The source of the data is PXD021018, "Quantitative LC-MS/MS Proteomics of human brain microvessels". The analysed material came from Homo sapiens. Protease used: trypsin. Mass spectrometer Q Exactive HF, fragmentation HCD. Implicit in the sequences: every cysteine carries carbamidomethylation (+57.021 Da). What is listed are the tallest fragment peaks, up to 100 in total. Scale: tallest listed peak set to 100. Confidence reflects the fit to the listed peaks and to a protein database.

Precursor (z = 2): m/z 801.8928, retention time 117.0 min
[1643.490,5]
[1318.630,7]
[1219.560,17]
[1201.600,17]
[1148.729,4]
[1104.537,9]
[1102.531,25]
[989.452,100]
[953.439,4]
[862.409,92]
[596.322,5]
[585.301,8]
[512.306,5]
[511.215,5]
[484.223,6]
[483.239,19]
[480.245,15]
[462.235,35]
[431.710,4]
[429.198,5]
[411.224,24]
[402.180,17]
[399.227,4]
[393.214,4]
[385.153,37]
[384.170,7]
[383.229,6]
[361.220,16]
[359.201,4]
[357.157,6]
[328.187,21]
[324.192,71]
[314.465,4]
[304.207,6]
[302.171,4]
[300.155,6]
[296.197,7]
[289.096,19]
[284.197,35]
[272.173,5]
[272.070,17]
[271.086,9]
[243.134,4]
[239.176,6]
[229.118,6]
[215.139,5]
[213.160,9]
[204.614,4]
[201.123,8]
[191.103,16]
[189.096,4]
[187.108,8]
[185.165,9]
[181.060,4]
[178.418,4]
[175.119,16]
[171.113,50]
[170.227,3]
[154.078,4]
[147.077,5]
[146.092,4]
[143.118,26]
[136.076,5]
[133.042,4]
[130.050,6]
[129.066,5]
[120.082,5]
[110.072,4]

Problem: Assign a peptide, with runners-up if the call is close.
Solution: QCIVLPFCPESPR
Reliability: secure

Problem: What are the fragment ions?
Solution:
mz,ion
175.119,y(1)
272.173,y(2)
359.201,y(3)
585.301,y(5)
989.452,y(8)
1102.531,y(9)
1201.600,y(10)
289.096,b(2)
402.180,b(3)
271.086,b(2)-H2O
272.070,b(2)-NH3
384.170,b(3)-H2O
385.153,b(3)-NH3
483.239,b(4)-H2O
484.223,b(4)-NH3
596.322,b(5)-H2O
120.082,immonium F
133.042,immonium C(cam)

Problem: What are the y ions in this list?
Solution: y1, y2, y3, y5, y8, y9 and y10.

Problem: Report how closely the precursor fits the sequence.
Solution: Since the calculated m/z is 801.8920, the error works out to +1.0 ppm.